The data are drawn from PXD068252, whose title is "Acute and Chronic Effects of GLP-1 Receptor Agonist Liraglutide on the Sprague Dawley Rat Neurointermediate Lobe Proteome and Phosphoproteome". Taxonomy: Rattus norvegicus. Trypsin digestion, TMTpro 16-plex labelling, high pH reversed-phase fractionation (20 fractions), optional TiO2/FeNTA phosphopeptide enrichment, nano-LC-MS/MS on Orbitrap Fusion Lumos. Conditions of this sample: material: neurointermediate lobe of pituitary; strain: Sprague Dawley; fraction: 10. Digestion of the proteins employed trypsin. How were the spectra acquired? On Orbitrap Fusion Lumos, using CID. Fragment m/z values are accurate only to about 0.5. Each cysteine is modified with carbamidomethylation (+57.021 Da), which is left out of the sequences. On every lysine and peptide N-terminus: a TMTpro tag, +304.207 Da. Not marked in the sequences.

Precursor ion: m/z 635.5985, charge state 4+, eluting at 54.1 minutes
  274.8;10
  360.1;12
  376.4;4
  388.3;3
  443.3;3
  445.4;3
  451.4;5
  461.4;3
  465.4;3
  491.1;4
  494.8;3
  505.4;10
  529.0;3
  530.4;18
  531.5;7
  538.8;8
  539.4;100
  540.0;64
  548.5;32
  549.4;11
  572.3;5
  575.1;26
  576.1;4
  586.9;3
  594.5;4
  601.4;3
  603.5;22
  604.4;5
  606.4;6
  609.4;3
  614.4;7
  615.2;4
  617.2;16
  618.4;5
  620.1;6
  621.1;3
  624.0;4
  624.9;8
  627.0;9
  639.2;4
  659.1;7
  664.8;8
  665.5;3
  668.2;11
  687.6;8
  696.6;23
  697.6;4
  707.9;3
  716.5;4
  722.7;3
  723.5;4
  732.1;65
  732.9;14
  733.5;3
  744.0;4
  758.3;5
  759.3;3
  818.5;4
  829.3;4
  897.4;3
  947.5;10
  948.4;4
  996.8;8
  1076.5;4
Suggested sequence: AEEPSEEEADAPKPK - 0.99
Chemical formula: C92[13C]21H182N20[15N]6O38; Share of listed intensity explained: 40%; Bonds covered: 10 of 14; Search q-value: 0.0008
Annotation: 732.1 (b11++), 548.5 (y2), 575.1 (y5++ or y10+++), 696.6 (b10++), 603.5 (b8++), 668.2 (y7++), 549.4 (y2 13C), 505.4 (b2), 947.5 (b6), 274.8 (y2++), 538.8 (b7++), 996.8 (b13++), 606.4 (a3), 451.4 (y1), 1076.5 (b7), 948.4 (b6 13C), 376.4 (b1), 818.5 (b5)